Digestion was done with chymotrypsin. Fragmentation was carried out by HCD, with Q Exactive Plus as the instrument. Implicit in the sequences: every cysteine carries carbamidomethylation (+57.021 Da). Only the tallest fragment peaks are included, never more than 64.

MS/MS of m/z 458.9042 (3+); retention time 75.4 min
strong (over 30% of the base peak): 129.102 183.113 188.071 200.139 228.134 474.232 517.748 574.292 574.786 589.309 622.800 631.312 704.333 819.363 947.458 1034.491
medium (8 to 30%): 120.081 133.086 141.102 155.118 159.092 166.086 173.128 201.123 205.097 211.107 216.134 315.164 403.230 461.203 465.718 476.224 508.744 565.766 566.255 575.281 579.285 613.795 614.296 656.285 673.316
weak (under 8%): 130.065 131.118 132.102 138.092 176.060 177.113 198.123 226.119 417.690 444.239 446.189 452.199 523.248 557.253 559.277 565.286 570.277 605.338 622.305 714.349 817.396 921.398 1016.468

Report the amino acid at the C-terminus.
That is leucine or isoleucine (L/I).

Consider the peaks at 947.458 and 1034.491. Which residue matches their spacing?
The match is serine (S): gap 87.033, residue mass 87.032.

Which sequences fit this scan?
INLSKDDWRDL (prob. 99%)

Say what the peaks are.
y1 at 132.102, imm. W at 159.092, internal LS-CO at 173.128, internal LS-H2O at 183.113, internal SK-H2O at 198.123, a2 at 200.139, internal LS at 201.123, b2-NH3 at 211.107, internal SK at 216.134, b2 at 228.134, internal NLS at 315.164, y3 at 403.230, internal SKDD at 446.189, y7-NH3²⁺ at 465.718, y7²⁺ at 474.232, y8-H2O²⁺ at 508.744, y8²⁺ at 517.748, y9-H2O²⁺ at 565.286, y9²⁺ at 574.292, y4 at 589.309, b10-NH3²⁺ at 613.795, b10-NH3²⁺+i at 614.296, b10²⁺ at 622.305, y10-NH3²⁺ at 622.800, y10²⁺ at 631.312, y5 at 704.333, y6 at 819.363, y7 at 947.458, y8 at 1034.491

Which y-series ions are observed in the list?
y1, y3, y4, y5, y6, y7, y8, y9 and y10.

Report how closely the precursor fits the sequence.
Calculated m/z: 458.9053; error: -2.3 ppm.